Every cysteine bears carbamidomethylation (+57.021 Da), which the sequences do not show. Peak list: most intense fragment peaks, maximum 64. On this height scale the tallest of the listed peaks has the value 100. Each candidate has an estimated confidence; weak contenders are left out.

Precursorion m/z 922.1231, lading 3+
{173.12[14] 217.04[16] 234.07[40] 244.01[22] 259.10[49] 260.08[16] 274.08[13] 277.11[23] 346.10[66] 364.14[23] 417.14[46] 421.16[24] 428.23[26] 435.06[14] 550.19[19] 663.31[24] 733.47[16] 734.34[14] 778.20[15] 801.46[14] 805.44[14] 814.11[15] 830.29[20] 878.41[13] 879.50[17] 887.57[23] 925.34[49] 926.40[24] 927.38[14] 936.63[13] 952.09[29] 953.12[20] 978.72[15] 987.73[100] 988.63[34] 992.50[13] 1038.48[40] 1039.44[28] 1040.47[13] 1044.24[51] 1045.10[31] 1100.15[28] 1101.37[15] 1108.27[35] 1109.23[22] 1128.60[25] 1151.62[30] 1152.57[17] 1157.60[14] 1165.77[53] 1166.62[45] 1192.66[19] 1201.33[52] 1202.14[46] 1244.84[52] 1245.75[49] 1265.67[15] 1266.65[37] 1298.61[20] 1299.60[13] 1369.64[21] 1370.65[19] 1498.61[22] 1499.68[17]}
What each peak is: 234.07 -> y2 +SK, 663.31 -> y6, 778.20 -> y7 +D, 925.34 -> y8 +F, 1038.48 -> y9 +L, 1151.62 -> y10 +L, 1298.61 -> y11 +F, 1369.64 -> y12 +A, 1498.61 -> y13 +E, 814.11 -> y14++ +K, 887.57 -> y15++ +F, 952.09 -> y16++ +E, 987.73 -> y17++ +A, 1044.24 -> y18++ +I, 1108.27 -> y19++ +Q, 1165.77 -> y20++ +D, 1201.33 -> y21++ +A, 1244.84 -> y22++ +S, 830.29 -> y22+++, 277.11 -> b2 +[+42.0106]-SF, 364.14 -> b3 +S, 435.06 -> b4 +A, 550.19 -> b5 +D, 217.04 -> y2-NH3, 259.10 -> b2-H2O, 346.10 -> b3-H2O, 417.14 -> b4-H2O, 926.40 -> y8 iso1, 1039.44 -> y9 iso1, 1152.57 -> y10 iso1, 1299.60 -> y11 iso1, 1370.65 -> y12 iso1, 1499.68 -> y13 iso1
Top hit: [+42.0106]-SFSADQIAEFKEAFLLFDRTGDSK
ID confidence: near certain, 99%
Modified residues: acetylation on the N-terminus
Precursor mass error: +3.0 ppm
Explained intensity: 61%
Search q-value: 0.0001
Taxon: Homo sapiens
Residues whose order the peaks leave open: S1-F2, R19-D22, S23-K24

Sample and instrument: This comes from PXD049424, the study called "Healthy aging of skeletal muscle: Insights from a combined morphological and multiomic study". Organism: Homo sapiens. The sample: material: skeletal muscle biopsy; clinical group: healthy (no neuromuscular disorder); extract: whole tissue protein lysate, tryptic digest. Protease for the digest: trypsin. Instrument: Orbitrap Fusion Lumos, HCD. Fragment tolerance: 0.5 m/z.